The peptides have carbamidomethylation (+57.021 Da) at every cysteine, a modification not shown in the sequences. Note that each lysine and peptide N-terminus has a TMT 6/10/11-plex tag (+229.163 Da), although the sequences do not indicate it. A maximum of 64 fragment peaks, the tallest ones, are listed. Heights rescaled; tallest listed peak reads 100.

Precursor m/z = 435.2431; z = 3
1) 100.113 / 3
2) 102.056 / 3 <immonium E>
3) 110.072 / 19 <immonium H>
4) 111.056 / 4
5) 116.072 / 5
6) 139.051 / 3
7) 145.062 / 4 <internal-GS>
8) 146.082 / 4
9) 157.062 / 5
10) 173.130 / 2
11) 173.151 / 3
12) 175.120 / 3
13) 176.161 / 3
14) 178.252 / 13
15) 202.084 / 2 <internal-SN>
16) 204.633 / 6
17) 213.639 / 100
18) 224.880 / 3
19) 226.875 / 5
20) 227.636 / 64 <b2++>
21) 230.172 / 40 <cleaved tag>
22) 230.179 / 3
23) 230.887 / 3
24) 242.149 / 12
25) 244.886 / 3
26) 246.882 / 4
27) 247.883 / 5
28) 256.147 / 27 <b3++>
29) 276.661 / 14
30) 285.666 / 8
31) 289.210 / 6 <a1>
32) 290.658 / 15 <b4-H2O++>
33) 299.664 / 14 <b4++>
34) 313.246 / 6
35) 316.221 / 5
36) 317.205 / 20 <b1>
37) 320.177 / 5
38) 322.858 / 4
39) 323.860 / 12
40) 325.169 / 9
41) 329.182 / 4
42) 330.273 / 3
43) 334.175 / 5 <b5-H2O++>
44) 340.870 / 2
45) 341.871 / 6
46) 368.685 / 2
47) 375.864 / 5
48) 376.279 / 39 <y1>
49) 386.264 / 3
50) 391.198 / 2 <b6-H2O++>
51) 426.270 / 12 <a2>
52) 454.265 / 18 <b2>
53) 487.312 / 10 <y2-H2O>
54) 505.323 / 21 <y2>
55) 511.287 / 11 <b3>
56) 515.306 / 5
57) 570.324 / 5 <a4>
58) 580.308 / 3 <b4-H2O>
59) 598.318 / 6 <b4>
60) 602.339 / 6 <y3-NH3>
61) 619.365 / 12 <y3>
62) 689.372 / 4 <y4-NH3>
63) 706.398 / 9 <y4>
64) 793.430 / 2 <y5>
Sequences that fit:
#1 SHGSSNEK - very strong
Formula: C48[13C]8H92N14[15N]2O19
Theoretical neutral mass: 1302.6934 Da
Precursor mass error: +10.8 ppm
Matched intensity: 57%
Bond coverage: 7 of 7
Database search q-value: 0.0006
Source protein: Phosphate acyltransferase (plsX, B8FRS7)
Position in protein: 294-301
Organism: Desulfitobacterium hafniense
Neutral mass: 1302.707 Da
Termini: one end was not made by the enzyme
Order taken from the database: none

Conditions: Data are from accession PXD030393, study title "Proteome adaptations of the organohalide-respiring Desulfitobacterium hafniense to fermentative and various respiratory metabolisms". Sample organism: Desulfitobacterium hafniense DCB-2. Recorded for this sample: strain: DCB-2; material: cells; extract: OFF-Gel peptide fraction; fraction: 09. The proteins underwent trypsin digestion. Acquisition details: instrument Orbitrap Fusion Lumos, fragmentation HCD.